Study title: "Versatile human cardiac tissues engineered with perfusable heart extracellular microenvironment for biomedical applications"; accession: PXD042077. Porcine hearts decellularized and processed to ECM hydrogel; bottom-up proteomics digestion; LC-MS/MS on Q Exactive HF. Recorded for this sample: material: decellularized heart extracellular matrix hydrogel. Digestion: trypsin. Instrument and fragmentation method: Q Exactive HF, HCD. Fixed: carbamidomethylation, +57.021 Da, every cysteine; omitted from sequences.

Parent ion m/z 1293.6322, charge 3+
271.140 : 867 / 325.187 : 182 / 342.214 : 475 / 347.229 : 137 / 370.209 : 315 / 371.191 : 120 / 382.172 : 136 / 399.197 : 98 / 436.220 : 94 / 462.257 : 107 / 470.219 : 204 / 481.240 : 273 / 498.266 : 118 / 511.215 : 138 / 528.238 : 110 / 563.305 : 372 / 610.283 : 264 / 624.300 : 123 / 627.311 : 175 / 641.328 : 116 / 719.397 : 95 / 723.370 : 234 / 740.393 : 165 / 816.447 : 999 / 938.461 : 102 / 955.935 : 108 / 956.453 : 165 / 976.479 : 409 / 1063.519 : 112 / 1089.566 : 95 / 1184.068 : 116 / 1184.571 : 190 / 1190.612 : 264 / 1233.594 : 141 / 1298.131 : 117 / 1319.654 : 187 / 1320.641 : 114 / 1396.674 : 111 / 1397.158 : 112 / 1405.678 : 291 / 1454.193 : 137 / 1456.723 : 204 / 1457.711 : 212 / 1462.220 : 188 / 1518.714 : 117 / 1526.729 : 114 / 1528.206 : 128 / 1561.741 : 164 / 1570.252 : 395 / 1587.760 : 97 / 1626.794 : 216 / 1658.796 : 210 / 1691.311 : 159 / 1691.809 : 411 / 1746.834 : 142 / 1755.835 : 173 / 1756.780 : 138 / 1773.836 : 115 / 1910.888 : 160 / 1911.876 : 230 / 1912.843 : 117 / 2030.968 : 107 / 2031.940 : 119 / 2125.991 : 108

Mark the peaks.
347.229: y3 +ISK, 462.257: y4 +D, 563.305: y5 +T, 719.397: y7 +GV, 816.447: y8 +P, 976.479: y9 +C, 1089.566: y10 +L, 1190.612: y11 +T, 1319.654: y12 +E, 1456.723: y13 +H, 1587.760: y14 +M, 1658.796: y15 +A, 1773.836: y16 +D, 1910.888: y17 +H, 955.935: y17^2+, 1184.068: y21^2+, 1233.594: y22^2+ +V, 1405.678: y25^2+ +SEQ, 1462.220: y26^2+ +L, 1526.729: y27^2+ +E, 1570.252: y28^2+ +S, 1626.794: y29^2+ +L, 1691.311: y30^2+ +E, 271.140: b3 +VGN, 370.209: b4 +V, 498.266: b5 +Q, 627.311: b6 +E, 740.393: b7 +L, 956.453: b9 +SE, 1755.835: y16-H2O, 1756.780: y16-NH3, 1397.158: y25-NH3^2+, 1561.741: y28-NH3^2+, 1746.834: y31-NH3^2+, 481.240: b5-NH3, 610.283: b6-NH3, 723.370: b7-NH3, 938.461: b9-H2O, 1396.674: b13-NH3, 342.214: a4, 371.191: int. QEL, 399.197: int. GNVQ, 1184.571: y21^2+ iso1, 1691.809: y30^2+ iso1, 1911.876: y17 iso1

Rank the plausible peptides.
VGNVQELSELSEQVLETLHDAMHETLCPGVTDISK (99%)

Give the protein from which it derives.
Collagen alpha-3(VI) chain (COL6A3, A0A8D0XST9), residues 1798 to 1832; number of other genes with the same peptide: 96.

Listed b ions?
b3, b4, b5, b6, b7 and b9.